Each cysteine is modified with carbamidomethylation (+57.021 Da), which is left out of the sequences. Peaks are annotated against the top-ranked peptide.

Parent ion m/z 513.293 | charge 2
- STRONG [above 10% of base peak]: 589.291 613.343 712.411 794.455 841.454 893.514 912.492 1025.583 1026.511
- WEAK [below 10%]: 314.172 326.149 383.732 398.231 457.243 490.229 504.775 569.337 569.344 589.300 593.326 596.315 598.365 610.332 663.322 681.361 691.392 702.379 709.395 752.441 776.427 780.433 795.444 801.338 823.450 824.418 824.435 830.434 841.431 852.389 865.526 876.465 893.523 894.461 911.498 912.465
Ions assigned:
mz,ion
457.243,y4
613.343,y5
712.411,y6
841.454,y7
912.492,y8
314.172,b3
569.344,b5
794.455,b7
893.523,b8
596.315,y5-NH3
823.450,y7-H2O
865.526,a8
504.775,precursor-NH3^2
1025.583,precursor
What it could be: {"IAEVRPQVN": "99%"}
Mods: none; Formula: C44H76N14O14; Backbone bonds with an ion: 7 of 8; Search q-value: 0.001; Order not fixed by the main ion series: P6-Q7

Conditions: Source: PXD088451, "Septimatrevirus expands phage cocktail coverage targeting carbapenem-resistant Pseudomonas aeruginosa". The peptides result from digestion with trypsin. Instrument used: timsTOF HT.